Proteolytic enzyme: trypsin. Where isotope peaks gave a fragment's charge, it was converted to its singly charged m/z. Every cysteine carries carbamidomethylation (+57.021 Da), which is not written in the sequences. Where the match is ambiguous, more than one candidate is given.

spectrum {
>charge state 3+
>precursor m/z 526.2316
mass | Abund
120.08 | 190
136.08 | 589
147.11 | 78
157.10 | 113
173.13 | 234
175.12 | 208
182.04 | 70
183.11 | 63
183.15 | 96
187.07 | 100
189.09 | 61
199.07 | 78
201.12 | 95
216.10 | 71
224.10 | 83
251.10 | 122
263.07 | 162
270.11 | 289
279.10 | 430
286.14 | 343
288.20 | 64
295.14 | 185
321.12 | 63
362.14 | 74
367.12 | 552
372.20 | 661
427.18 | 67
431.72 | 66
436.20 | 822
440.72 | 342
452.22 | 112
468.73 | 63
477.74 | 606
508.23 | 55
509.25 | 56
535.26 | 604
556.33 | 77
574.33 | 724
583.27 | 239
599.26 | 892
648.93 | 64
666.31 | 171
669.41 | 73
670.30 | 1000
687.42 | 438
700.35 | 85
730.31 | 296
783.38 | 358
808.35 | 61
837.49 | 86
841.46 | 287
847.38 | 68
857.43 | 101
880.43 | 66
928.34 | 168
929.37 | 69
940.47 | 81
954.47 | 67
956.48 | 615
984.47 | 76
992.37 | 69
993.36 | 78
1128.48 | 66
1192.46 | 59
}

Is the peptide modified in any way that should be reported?
Yes, this peptide has oxidation on M8 and oxidation on M13.

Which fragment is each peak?
y5 (599.26), y4 (436.20), y4-CH4SO (372.20), y5-CH4SO (535.26), imm Y (136.08), b8-CH4SO (783.38), b3 (286.14), y6 (730.31), y1 (175.12), y6-CH4SO (666.31), b2 (157.10), b7 (700.35), y8 iso1 (993.36), VDM[+15.9949] internal (362.14), y8 (992.37), b8 (847.38), y10-CH4SO (1128.48), y10 (1192.46)

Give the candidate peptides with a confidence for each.
VGEVTVDM[+15.9949]MYGGM[+15.9949]R (prob. 95%)